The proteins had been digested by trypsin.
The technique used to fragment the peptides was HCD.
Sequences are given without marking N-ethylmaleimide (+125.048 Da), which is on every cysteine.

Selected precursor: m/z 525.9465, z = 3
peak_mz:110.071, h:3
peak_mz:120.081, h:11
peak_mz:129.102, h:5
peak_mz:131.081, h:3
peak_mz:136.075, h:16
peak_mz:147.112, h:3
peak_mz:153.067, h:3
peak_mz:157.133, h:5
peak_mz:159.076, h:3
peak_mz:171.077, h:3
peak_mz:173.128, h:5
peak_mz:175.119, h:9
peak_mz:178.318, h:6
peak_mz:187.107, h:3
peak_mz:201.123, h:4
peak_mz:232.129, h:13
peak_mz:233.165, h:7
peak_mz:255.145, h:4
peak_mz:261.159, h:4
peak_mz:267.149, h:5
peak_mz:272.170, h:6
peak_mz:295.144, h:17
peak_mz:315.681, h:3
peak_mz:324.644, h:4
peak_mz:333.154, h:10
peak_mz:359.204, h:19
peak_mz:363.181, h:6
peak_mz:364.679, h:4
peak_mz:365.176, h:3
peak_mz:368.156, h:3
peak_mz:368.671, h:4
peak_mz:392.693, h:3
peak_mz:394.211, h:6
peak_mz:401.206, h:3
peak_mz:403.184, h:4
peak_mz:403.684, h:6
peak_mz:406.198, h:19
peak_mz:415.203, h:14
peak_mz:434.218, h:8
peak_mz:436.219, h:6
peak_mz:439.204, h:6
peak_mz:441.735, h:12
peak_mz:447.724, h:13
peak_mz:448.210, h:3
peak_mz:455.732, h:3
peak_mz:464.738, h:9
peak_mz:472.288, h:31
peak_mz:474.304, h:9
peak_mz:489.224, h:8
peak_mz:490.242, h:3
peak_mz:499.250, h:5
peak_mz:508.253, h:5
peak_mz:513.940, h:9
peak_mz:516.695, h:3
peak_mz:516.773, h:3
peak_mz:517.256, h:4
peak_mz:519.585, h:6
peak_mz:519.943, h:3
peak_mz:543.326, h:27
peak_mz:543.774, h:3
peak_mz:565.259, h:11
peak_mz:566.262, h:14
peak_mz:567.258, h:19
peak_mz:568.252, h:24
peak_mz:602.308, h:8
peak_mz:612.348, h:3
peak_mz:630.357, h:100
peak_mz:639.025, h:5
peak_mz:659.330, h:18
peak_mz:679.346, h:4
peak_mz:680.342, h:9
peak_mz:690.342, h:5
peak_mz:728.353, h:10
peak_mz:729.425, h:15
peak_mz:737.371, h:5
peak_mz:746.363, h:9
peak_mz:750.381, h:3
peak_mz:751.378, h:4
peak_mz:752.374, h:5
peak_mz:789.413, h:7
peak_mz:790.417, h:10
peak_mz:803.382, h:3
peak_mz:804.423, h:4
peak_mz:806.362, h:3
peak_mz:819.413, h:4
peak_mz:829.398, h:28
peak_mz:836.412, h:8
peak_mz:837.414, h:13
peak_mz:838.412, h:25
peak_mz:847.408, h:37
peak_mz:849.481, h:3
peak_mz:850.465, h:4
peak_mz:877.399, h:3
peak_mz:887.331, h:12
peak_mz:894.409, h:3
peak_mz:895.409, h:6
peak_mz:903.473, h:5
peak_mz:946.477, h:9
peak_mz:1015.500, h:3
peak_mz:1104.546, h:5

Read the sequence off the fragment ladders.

The neutral mass of the precursor (m/z 525.9465, 3+) is 1574.818 Da.

The y series goes from the C-terminus, and its starting value is water plus a proton (19.018):
y1 175.119: +156.101 = R
y2 272.170: +97.051 = P
y3 359.204: +87.034 = S
y4 472.288: +113.084 = L/I
y5 543.326: +71.038 = A
y6 630.357: +87.031 = S
y7 729.425: +99.068 = V
MH+ exceeds the last y ion by 846.40, corresponding to an unassigned stretch

Series: b; read from: N-terminus; start: a proton (1.007):
b 489.224: +488.217 = an unassigned stretch
b 602.308: +113.084 = L/I
b 659.330: +57.022 = G
b 746.363: +87.033 = S
b 847.408: +101.045 = T
b 946.477: +99.069 = V
b 1104.546: +158.069 = possibly A + S, or G + T (order not shown)

Result: [gap 488.217]LGSTVSALSPR, incomplete where a mass is shown. Read L as L or I.

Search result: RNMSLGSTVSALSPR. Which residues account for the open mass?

488.217 = RNMS (calculated 488.217)
Total: 1574.820 Da calculated, 1574.818 Da from the precursor.

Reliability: secure, 99%
Assignments:
  131.081 int(SA-CO)
  159.076 int(SA)
  173.128 int(SL-CO)
  175.119 y1
  187.107 int(VS)
  201.123 int(SL)
  255.145 y2-NH3
  272.170 y2
  315.681 y6++
  359.204 y3
  364.679 b7-H2O++
  415.203 b8-H2O++
  464.738 b9-H2O++
  472.288 y4
  489.224 b4
  508.253 b10-H2O++
  517.256 b10++
  519.943 precursor-H2O+++
  543.326 y5
  543.774 b11-H2O++
  602.308 b5
  612.348 y6-H2O
  630.357 y6
  659.330 b6
  728.353 b7-H2O
  729.425 y7
  746.363 b7
  819.413 a8
  829.398 b8-H2O
  847.408 b8
  946.477 b9
  1015.500 b10-H2O
  1104.546 b11